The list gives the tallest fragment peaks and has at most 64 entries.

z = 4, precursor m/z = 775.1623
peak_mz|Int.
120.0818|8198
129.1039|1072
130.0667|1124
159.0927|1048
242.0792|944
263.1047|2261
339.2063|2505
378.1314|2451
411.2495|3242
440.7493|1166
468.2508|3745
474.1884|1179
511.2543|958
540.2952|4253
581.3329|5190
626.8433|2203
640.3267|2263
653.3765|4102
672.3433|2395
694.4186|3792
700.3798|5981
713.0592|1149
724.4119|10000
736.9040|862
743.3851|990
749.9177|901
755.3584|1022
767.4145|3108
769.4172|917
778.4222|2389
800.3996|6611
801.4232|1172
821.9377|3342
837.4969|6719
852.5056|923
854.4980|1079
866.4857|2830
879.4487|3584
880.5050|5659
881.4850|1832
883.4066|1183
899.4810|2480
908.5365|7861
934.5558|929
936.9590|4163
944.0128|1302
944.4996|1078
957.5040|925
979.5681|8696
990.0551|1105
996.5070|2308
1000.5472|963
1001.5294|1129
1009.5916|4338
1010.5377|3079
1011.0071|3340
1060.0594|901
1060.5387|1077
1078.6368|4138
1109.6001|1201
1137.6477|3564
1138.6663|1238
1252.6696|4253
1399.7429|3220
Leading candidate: LPLQELWVVFDDSGVFDQTALAIEHVR
Confidence: high
Other candidates: none close
Chemical formula: C143H217N35O42
Precursor error: +9.0 ppm
Bond coverage: 20 of 26
Protein match: SHC SH2 domain-binding protein 1 (SHCBP1, Q8NEM2)
Protein's organism: Homo sapiens
Precursor neutral mass: 3096.620 Da
Order taken from the database: L1-E5, H25-R27
Interpreted peaks: 120.0818 = imm F; 159.0927 = imm W; 263.1047 = int FD; 339.2063 = int PLQ; 378.1314 = int FDD; 411.2495 = y3; 468.2508 = int PLQE; 540.2952 = y4; 581.3329 = b5; 626.8433 = y11++; 653.3765 = y5; 694.4186 = b6; 700.3798 = y12++; 724.4119 = y6; 749.9177 = y13++; 767.4145 = int PLQELW; 769.4172 = y14-H2O++; 778.4222 = y14++; 821.9377 = y15++; 837.4969 = y7; 852.5056 = a7; 879.4487 = y16++; 880.5050 = b7; 908.5365 = y8; 936.9590 = y17++; 979.5681 = b8; 1009.5916 = y9; 1078.6368 = b9; 1137.6477 = y10; 1252.6696 = y11; 1399.7429 = y12

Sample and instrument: The sample under study is from Homo sapiens. The digestion used trypsin. These are HCD spectra.